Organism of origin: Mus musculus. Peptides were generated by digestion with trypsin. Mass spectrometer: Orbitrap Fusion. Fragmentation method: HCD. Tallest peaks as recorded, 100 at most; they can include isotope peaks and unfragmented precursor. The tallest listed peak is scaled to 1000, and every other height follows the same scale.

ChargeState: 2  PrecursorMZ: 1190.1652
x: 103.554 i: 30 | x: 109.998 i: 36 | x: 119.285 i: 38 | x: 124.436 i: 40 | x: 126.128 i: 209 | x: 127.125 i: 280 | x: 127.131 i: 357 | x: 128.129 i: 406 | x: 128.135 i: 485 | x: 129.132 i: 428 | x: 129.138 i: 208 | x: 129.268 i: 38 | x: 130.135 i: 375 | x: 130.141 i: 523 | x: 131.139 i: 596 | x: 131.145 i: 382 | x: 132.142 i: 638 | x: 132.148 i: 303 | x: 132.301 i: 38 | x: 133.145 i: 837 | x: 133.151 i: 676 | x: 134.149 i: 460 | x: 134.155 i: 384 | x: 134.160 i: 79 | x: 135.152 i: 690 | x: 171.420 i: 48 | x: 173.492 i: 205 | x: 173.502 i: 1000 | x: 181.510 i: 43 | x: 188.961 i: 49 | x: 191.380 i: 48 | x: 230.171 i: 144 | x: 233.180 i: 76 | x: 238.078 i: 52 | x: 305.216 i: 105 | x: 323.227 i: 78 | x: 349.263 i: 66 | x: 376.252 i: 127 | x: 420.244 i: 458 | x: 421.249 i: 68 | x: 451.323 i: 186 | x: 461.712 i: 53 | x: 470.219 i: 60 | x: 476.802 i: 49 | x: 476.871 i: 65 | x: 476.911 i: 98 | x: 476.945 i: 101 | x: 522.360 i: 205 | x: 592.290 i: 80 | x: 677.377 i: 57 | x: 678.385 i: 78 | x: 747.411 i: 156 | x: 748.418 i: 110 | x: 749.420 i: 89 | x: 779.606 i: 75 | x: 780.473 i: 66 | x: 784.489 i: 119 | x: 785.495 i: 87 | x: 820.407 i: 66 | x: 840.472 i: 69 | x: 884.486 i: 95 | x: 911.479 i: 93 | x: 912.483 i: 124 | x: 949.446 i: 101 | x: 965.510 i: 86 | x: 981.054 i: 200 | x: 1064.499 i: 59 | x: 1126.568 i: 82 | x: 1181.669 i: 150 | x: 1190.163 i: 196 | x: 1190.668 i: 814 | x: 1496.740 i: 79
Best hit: [TMTpro]-N[Deamidated]GDLDEVK[TMTpro]DYVAK[TMTpro]
Match confidence: confident
Modifications: a TMTpro tag on the N-terminus, deamidation on N1, a TMTpro tag on K8 and a TMTpro tag on K13
Molecular formula: C87[13C]21H174N18[15N]6O34
Explained intensity: 66%
Cleavages seen: 7 of 12
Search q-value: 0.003
Source protein: Myotrophin (Mtpn, P62774)
Position in protein: 12-24
Measured neutral mass: 2378.316 Da
Fragment ions:
126.128  tag reporter
127.125  tag reporter
127.131  tag reporter
128.129  tag reporter
128.135  tag reporter
129.132  tag reporter
129.138  tag reporter
130.135  tag reporter
130.141  tag reporter
131.139  tag reporter
131.145  tag reporter
132.142  tag reporter
132.148  tag reporter
133.145  tag reporter
133.151  tag reporter
134.149  tag reporter
134.155  tag reporter
134.160  tag reporter
135.152  tag reporter
305.216  intact tag
420.244  b1
421.249  b1 13C
451.323  y1
522.360  y2
592.290  b3
780.473  y8^2+
784.489  y4
785.495  y4 13C
820.407  b5
949.446  b6
1181.669  precursor-17^2+